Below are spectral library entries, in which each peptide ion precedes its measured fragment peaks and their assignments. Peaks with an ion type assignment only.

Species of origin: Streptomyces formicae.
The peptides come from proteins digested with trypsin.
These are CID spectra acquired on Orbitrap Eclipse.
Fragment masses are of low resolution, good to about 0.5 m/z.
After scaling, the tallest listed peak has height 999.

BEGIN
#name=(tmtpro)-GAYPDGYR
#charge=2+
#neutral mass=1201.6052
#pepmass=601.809
(395.2) 946 [y3]
(396.2) 49 [y3 isotope]
(433.2) 72 [b2]
(578.1) 64 [b3-18]
(590.1) 108 [y5-17]
(592.8) 373 [precursor-18^2+]
(596.3) 101 [b3]
(607.2) 23 [y5]
(808.4) 999 [b5]
(809.4) 64 [b5 isotope]
(865.4) 28 [b6]
(1028.4) 35 [b7]
END
Confidence: very strong, 99%

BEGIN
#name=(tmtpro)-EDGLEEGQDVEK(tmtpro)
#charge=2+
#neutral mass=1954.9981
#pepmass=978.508
(434.2) 123 [b1]
(451.3) 258 [y1]
(549.3) 491 [b2]
(580.4) 225 [y2]
(606.4) 62 [b3]
(679.4) 489 [y3]
(719.3) 82 [b4]
(794.4) 94 [y4]
(848.5) 386 [b5]
(949.5) 90 [a6]
(969.5) 114 [precursor-18^2+]
(1034.5) 60 [b7]
(1090.6) 71 [y7-18]
(1108.6) 233 [y7]
(1162.6) 106 [b8]
(1237.6) 171 [y8]
(1277.6) 656 [b9]
(1278.6) 74 [b9 isotope]
(1376.7) 272 [b10]
(1407.8) 999 [y10]
(1505.7) 413 [b11]
(1506.8) 73 [b11 isotope]
(1522.8) 190 [y11]
(1523.7) 61 [y11 isotope]
END
Confidence: very strong, 99%

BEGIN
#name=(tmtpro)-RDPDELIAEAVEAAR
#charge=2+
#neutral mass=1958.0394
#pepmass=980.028
(461.3) 75 [b1]
(559.3) 102 [b2-17]
(576.3) 368 [b2]
(616.4) 148 [y6]
(672.3) 76 [b9^2+]
(707.9) 51 [b10^2+]
(788.4) 549 [b4]
(789.3) 51 [b4 isotope]
(857.4) 88 [b13^2+]
(911.6) 149 [y9-18]
(917.4) 133 [b5]
(1042.7) 199 [y10]
(1143.6) 50 [b7]
(1153.6) 66 [y11-18]
(1171.6) 673 [y11]
(1172.6) 89 [y11 isotope]
(1269.6) 53 [y12-17]
(1343.7) 212 [b9]
(1383.7) 999 [y13]
(1498.7) 135 [y14]
(1642.8) 99 [b12]
(1784.8) 127 [b14]
(1785.8) 53 [b14 isotope]
END
Confidence: very strong, 99%

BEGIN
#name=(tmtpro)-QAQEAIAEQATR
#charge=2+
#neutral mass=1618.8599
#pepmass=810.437
(405.3) 81 [a1]
(433.3) 413 [b1]
(457.3) 54 [y4-18]
(458.2) 59 [y4-17]
(475.3) 369 [y4]
(504.3) 208 [b2]
(604.3) 138 [y5]
(632.4) 204 [b3]
(675.3) 324 [y6]
(733.4) 47 [a4]
(761.4) 392 [b4]
(788.5) 310 [y7]
(789.4) 61 [y7 isotope]
(801.4) 315 [precursor-18^2+]
(832.5) 341 [b5]
(859.5) 439 [y8]
(945.6) 601 [b6]
(946.4) 50 [b6 isotope]
(988.5) 240 [y9]
(1016.6) 254 [b7]
(1116.5) 385 [y10]
(1145.6) 556 [b8]
(1146.6) 74 [b8 isotope]
(1187.6) 999 [y11]
(1188.6) 176 [y11 isotope]
(1273.6) 138 [b9]
(1344.7) 89 [b10]
(1445.7) 237 [b11]
(1446.7) 59 [b11 isotope]
END
Confidence: very strong, 99%